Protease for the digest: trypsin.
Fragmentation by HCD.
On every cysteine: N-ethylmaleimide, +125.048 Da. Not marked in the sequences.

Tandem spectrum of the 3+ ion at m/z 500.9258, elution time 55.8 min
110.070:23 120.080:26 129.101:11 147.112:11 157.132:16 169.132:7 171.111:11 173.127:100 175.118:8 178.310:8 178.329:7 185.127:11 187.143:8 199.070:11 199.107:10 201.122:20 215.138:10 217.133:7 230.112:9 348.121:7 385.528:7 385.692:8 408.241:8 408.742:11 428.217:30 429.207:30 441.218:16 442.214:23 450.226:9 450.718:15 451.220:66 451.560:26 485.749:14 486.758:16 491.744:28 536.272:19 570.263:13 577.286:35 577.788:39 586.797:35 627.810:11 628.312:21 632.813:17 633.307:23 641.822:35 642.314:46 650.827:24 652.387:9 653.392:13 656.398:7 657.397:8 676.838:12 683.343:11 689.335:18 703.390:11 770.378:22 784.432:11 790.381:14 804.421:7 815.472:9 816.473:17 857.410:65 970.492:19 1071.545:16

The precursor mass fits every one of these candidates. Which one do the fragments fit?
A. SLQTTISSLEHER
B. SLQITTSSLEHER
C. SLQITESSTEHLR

The answer is A. b and y ions matched in the spectrum: 15 for A, 11 for B and 4 for C.

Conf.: 0.99
Annotated peaks: y1 = 175.12; y3 = 441.22; y4 = 570.26; y5 = 683.34; y6 = 770.38; y6 2+ = 385.69; y7 = 857.41; y7 2+ = 429.21; y8 = 970.49; y8 2+ = 485.75; y9 = 1071.55; y9 2+ = 536.27; y10 2+ = 586.80; y11 2+ = 650.83; b2 = 201.12; y10-H2O 2+ = 577.79; y11-H2O 2+ = 641.82; y11-NH3 2+ = 642.31; a2 = 173.13; internal-TI-CO = 187.14; internal-TI = 215.14; internal-QT = 230.11; imm H = 110.07